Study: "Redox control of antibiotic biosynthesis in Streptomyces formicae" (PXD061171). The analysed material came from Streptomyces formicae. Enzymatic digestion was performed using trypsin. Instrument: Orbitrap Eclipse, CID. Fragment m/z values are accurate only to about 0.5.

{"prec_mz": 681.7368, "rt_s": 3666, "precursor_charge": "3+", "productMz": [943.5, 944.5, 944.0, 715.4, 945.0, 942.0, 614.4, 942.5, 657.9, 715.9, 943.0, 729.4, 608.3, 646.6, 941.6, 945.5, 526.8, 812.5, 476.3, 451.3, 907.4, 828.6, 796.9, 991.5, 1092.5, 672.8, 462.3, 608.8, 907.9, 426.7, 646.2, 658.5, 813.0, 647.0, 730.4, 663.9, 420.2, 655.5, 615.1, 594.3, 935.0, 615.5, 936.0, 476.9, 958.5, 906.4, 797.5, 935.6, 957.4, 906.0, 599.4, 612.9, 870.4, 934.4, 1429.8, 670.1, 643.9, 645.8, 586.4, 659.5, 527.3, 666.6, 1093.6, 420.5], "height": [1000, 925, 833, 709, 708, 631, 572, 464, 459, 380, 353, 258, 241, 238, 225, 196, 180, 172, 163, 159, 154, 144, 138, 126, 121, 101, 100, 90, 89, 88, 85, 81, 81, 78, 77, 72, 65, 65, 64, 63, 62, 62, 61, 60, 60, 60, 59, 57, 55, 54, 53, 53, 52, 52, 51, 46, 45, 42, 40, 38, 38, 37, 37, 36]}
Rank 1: (+304.21)-DK(+304.21)VTYVDYK(+304.21) [0.99]
Modifications: a TMTpro tag on the N-terminus, a TMTpro tag on K2 and a TMTpro tag on K9
Explained intensity: 32%
Protein: Small ribosomal subunit protein bS18 (rpsR, A0A291QC60)
Location: 19-27
Protein's organism: Streptomyces formicae
Order not fixed by the main ion series: none
Identified fragments: 715.4 is b_7++, 614.4 is y_2+, 657.9 is b_6++, 729.4 is y_3+, 608.3 is b_5++, 526.8 is b_4++, 812.5 is y_8++, 476.3 is b_3++, 451.3 is y_1+, 828.6 is y_4+, 796.9 is b_8++, 991.5 is y_5+, 1092.5 is y_6+, 426.7 is b_2++, 730.4 is y_3+ 13C, 420.2 is b_1+, 599.4 is b_5-H2O++, 1429.8 is b_7+, 1093.6 is y_6+ 13C